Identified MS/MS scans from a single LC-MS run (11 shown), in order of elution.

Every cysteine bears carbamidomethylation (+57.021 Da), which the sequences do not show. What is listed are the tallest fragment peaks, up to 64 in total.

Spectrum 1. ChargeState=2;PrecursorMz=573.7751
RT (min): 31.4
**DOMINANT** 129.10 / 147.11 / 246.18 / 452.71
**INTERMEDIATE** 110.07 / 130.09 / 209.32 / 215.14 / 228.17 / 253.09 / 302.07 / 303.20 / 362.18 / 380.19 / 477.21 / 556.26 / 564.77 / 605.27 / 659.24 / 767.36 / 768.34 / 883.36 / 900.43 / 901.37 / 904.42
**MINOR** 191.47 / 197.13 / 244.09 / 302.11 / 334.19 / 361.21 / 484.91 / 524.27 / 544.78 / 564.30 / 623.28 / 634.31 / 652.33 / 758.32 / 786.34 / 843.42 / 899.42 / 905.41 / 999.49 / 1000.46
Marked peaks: {"H immonium": 110.07, "y1-H2O": 129.10, "y1-NH3": 130.09, "y1": 147.11, "a2": 215.14, "y2-H2O": 228.17, "internal-DQ": 244.09, "y2": 246.18, "internal-HD": 253.09, "y3": 361.21, "b3-H2O": 362.18, "b3": 380.19, "y7 2+": 452.71, "b4-H2O": 477.21, "y4": 524.27, "parent-H2O 2+": 564.77, "b5-H2O": 605.27, "b5": 623.28, "y5": 652.33, "y6": 767.36, "b6": 786.34, "b7-H2O": 883.36, "b7": 901.37, "y7": 904.42, "y8-H2O": 999.49}
Match: ELHDQYDVK (confidence 99%)
Chemical formula: C50H75N13O18; Precursor error: +0.3 ppm; Cleavages seen: 7 of 8; From protein: Lysine--tRNA ligase (lysS, A0A3Q8CDI8); Residues the ladder does not order: E1-L2

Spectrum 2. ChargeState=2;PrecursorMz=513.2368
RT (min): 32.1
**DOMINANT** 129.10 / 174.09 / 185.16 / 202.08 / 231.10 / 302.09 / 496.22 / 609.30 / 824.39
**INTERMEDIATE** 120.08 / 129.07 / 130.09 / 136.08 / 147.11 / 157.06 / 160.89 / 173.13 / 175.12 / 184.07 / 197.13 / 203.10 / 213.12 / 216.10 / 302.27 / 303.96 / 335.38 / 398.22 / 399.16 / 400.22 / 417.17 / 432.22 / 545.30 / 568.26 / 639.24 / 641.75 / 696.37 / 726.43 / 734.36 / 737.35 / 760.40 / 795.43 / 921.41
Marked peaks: {"a2": 174.09, "y1": 175.12, "b2-H2O": 184.07, "b2": 202.08, "b4-H2O": 399.16, "b4": 417.17, "y4-CH4SO": 432.22, "y4": 496.22, "y5-CH4SO": 545.30, "y5": 609.30, "y7-CH4SO": 760.40, "y7": 824.39}
Match: NSSQLSSM(+15.99)R (confidence 98%)
Chemical formula: C38H68N14O17S; Precursor error: -1.7 ppm; Cleavages seen: 4 of 8; From protein: Small ribosomal subunit protein bS20 (rpsT, A0A3Q8CT14); Residues the ladder does not order: N1-S2, S3-Q4, S6-M8

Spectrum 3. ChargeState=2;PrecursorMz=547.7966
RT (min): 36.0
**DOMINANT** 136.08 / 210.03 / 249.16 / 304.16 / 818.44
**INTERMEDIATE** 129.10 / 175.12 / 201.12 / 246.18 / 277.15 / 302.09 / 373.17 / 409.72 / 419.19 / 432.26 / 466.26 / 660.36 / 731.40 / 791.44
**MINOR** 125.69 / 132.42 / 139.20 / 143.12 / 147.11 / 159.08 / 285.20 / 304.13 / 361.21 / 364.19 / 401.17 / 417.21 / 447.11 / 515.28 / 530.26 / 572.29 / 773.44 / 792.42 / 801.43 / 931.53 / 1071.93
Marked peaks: {"Y immonium": 136.08, "internal-SA": 159.08, "y1": 175.12, "internal-IS": 201.12, "a2": 249.16, "b2": 277.15, "y2": 304.16, "b3": 364.19, "internal-KDE": 373.17, "y7 2+": 409.72, "b4-H2O": 417.21, "y3": 419.19, "y8 2+": 466.26, "y4-NH3": 530.26, "y5": 660.36, "y6": 731.40, "b7": 791.44, "y7": 818.44, "y8": 931.53}
Match: YISALKDER (confidence 99%)
Chemical formula: C48H79N13O16; Precursor error: +1.7 ppm; Cleavages seen: 7 of 8; From protein: 6-phosphogluconate dehydrogenase, decarboxylating (BSQ49_07235, A0A3Q8CDJ1); Residues the ladder does not order: L5-K6

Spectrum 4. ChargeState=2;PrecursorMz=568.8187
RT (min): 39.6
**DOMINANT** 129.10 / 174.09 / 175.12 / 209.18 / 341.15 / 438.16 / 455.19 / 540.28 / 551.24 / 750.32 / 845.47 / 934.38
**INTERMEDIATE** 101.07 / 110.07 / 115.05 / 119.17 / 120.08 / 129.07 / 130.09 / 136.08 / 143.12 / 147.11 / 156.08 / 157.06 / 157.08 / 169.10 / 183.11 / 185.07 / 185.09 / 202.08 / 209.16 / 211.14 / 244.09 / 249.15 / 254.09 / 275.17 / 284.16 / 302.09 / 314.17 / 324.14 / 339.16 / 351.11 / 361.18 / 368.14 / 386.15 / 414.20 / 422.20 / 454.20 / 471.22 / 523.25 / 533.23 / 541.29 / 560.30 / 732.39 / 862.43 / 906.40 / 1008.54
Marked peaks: {"Q immonium": 101.07, "y1-H2O": 129.10, "y1-NH3": 130.09, "Y immonium": 136.08, "y1": 147.11, "y2": 275.17, "parent-NH3 2+": 560.30, "y6": 732.39, "y7": 845.47, "y8": 1008.54}
Match: KYLTDLQQK (confidence 90%)
Chemical formula: C51H85N13O16; Precursor error: -0.8 ppm; Cleavages seen: 5 of 8; From protein: Cytidylate kinase (cmk, A0A3Q8CYL3); Residues the ladder does not order: T4-Q7

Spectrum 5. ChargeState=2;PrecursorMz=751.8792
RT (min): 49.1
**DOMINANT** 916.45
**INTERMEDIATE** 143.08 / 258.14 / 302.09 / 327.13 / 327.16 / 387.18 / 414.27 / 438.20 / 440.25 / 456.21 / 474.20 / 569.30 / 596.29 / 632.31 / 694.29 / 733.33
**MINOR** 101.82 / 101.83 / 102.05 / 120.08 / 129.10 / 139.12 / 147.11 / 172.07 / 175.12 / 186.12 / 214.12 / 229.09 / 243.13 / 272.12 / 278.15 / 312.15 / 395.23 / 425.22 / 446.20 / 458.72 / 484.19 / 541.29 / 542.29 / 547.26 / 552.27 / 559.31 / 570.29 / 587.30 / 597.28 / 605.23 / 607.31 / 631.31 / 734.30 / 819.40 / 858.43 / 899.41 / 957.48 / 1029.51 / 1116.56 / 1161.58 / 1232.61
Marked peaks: {"E immonium": 102.05, "internal-AA": 143.08, "y1": 175.12, "internal-IE": 243.13, "b3": 258.14, "internal-EAA": 272.12, "b4": 387.18, "b5-H2O": 456.21, "y9 2+": 458.72, "a6": 559.31, "b6-H2O": 569.30, "b6": 587.30, "y8": 819.40, "y9-NH3": 899.41, "y9": 916.45, "y10": 1029.51, "y11": 1116.56}
Match: SGIESIPSGQTEAAR (confidence 90%)
Chemical formula: C61H103N19O25; Precursor error: +4.4 ppm; Cleavages seen: 6 of 14; From protein: ABC transporter permease (BSQ49_07810, A0A3S6QV14); Residues the ladder does not order: S1-I3, S8-A14

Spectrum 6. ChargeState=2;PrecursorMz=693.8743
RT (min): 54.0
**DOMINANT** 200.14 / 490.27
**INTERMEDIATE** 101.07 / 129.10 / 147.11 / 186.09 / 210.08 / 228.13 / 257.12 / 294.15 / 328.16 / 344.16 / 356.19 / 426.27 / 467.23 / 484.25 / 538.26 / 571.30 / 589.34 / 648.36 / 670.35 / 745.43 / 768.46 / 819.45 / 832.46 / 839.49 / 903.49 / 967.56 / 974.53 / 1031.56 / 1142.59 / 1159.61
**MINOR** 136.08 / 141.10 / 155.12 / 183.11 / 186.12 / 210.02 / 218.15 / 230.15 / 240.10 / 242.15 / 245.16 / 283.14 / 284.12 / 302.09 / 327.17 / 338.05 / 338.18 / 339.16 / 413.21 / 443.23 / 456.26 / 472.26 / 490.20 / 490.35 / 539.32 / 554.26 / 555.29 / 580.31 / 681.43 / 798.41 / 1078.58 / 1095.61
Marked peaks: {"Q immonium": 101.07, "y1-H2O": 129.10, "y1": 147.11, "internal-QG": 186.09, "a2": 200.14, "b2": 228.13, "y2-CH4SO": 230.15, "internal-IQ": 242.15, "internal-QGA": 257.12, "y2": 294.15, "internal-QGAA": 328.16, "b3-H2O": 338.18, "b3-NH3": 339.16, "internal-PVM(+15.99)": 344.16, "b3": 356.19, "b4": 413.21, "y4-CH4SO": 426.27, "a5": 456.26, "b5-NH3": 467.23, "y4-H2O": 472.26, "b5": 484.25, "y4": 490.27, "b6-NH3": 538.26, "b6": 555.29, "y12-H2O 2+": 571.30, "y12 2+": 580.31, "y5": 589.34, "y7-CH4SO": 681.43, "y7": 745.43, "y8-CH4SO": 768.46, "b9": 798.41, "y8": 832.46, "y9-CH4SO": 839.49, "y9": 903.49, "y10": 974.53, "y11": 1031.56, "y12-NH3": 1142.59, "y12": 1159.61}
Match: NIQGAASGVVPVM(+15.99)K (confidence 99%)
Chemical formula: C59H103N17O19S; Precursor error: +0.3 ppm; Cleavages seen: 10 of 13; From protein: Ribonucleoside-diphosphate reductase (BSQ49_02845, A0A3Q8CZF3); Residues the ladder does not order: N1-I2, G8-V9, P11-V12

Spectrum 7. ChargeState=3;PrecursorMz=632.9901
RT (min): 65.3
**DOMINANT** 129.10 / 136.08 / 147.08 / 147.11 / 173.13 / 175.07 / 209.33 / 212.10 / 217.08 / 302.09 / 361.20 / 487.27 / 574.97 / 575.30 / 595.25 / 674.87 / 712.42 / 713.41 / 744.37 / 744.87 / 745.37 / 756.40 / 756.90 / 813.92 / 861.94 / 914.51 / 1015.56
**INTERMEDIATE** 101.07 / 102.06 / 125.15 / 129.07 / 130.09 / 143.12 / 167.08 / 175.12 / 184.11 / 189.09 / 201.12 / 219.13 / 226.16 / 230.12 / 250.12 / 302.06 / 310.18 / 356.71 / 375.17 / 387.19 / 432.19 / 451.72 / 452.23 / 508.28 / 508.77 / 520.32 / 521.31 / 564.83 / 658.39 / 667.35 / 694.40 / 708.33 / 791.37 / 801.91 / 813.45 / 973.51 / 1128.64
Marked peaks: {"y1-H2O": 129.10, "y1-NH3": 130.09, "Y immonium": 136.08, "a2": 147.08, "y1": 147.11, "b2": 175.07, "y6 2+": 356.71, "internal-PNY": 375.17, "internal-PNYG": 432.19, "y4": 487.27, "y9 2+": 508.28, "y10 2+": 564.83, "y15 3+": 574.97, "y15 3+ iso1": 575.30, "internal-PNYGY": 595.25, "y12 2+": 674.87, "y6": 712.42, "b14-H2O 2+": 745.37, "y13 2+": 756.40, "y13 2+ iso1": 756.90, "y7": 813.45, "y15 2+": 861.94, "y8": 914.51, "y9": 1015.56, "y10": 1128.64}
Match: SSPNYGYITTTPKPGWK (confidence 99%)
Chemical formula: C88H129N21O26; Precursor error: +3.5 ppm; Cleavages seen: 10 of 16; From protein: Fructokinase (BSQ49_12430, A0A3Q8CN27); Residues the ladder does not order: P3-N4, G6-Y7, P12-K13, P14-W16

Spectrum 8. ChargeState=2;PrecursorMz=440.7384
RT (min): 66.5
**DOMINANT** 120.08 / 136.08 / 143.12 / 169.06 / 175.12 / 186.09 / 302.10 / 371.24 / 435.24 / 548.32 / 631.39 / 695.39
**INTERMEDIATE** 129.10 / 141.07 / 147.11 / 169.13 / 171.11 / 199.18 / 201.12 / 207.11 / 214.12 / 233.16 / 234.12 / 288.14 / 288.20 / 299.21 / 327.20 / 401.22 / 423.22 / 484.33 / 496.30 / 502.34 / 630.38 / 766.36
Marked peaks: {"F immonium": 120.08, "b2-NH3": 169.06, "y1": 175.12, "b2": 186.09, "y2": 288.20, "y3-CH4SO": 371.24, "y3": 435.24, "y4-CH4SO": 484.33, "y4": 548.32, "y5-CH4SO": 631.39, "y5": 695.39}
Match: ANFIM(+15.99)LR (confidence 99%)
Chemical formula: C39H65N11O10S; Precursor error: -1.6 ppm; Cleavages seen: 5 of 6; Residues the ladder does not order: A1-N2

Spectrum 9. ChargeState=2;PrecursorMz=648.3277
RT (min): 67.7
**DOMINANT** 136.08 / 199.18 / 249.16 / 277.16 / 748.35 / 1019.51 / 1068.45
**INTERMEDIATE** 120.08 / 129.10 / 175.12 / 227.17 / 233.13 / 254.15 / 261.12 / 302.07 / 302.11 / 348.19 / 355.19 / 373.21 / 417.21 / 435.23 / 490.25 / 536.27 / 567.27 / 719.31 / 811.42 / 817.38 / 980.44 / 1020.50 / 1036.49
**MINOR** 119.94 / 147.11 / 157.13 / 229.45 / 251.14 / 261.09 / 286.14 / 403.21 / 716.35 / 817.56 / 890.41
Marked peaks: {"y1-H2O": 129.10, "Y immonium": 136.08, "y1": 147.11, "internal-YP-CO": 233.13, "a2": 249.16, "internal-YP": 261.12, "b2": 277.16, "b3": 348.19, "y3-H2O": 355.19, "y3": 373.21, "b4-H2O": 417.21, "b4": 435.23, "y4": 536.27, "y6": 748.35, "y9": 1019.51, "b9": 1020.50}
Match: YIASIPDYPEK (confidence 99%)
Chemical formula: C61H90N12O19; Precursor error: -2.8 ppm; Cleavages seen: 8 of 10; From protein: Adenine phosphoribosyltransferase (apt, A0A3Q8CCK5); Residues the ladder does not order: Y1-I2, P6-D7

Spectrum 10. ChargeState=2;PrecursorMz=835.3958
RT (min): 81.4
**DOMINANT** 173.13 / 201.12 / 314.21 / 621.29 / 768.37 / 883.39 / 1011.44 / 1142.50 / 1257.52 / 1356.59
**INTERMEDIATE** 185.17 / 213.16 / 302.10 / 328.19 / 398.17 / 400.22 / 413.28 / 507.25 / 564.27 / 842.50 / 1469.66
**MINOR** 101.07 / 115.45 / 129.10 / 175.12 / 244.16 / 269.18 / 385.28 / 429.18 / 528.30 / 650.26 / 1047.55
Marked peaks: {"Q immonium": 101.07, "a2": 173.13, "y1": 175.12, "internal-VL-CO": 185.17, "b2": 201.12, "internal-VL": 213.16, "b3": 314.21, "internal-LVD": 328.19, "a4": 385.28, "b4": 413.28, "y5": 507.25, "b5": 528.30, "y6": 564.27, "y7": 621.29, "y8": 768.37, "y9": 883.39, "y10": 1011.44, "y11": 1142.50, "y12": 1257.52, "y13": 1356.59, "y14": 1469.66}
Match: TVLVDMQDFGGGTSSR (confidence 99%)
Chemical formula: C69H112N20O26S; Precursor error: -0.4 ppm; Cleavages seen: 11 of 15; From protein: Alpha-glycerophosphate oxidase (BSQ49_00485, A0A3Q8CJF4); Residues the ladder does not order: T1-V2, G12-S15

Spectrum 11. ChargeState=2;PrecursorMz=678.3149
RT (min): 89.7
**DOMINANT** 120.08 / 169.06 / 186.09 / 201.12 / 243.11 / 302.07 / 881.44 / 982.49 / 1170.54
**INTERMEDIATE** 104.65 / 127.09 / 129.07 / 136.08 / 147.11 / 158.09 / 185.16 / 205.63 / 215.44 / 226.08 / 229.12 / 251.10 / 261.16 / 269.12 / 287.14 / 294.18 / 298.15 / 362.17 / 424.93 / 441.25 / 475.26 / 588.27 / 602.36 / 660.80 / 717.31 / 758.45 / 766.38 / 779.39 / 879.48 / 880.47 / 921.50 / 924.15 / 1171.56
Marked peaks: {"F immonium": 120.08, "y1": 147.11, "a2": 158.09, "b2-NH3": 169.06, "b2": 186.09, "internal-DI-CO": 201.12, "b3-NH3": 226.08, "internal-DI": 229.12, "b3": 243.11, "internal-IF": 261.16, "y2": 294.18, "y3": 441.25, "internal-PDDIF": 588.27, "y6-H2O": 766.38, "y7": 881.44, "y8": 982.49, "y10": 1170.54}
Match: GQGMTPDDIFFK (confidence 99%)
Chemical formula: C61H90N14O19S; Precursor error: -5.5 ppm; Cleavages seen: 7 of 11; From protein: Glycine--tRNA ligase beta subunit (glyS, A0A3S6QPF7); Residues the ladder does not order: G1-Q2, P6-I9

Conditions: Conditions of this sample: organism: Liquorilactobacillus hordei; strain: TMW 1.1822; material: whole culture cells; treatment: none (single culture); time: 10 hour; medium: water kefir medium. The proteins were cleaved with trypsin. Fragmentation: HCD; instrument: Q Exactive HF.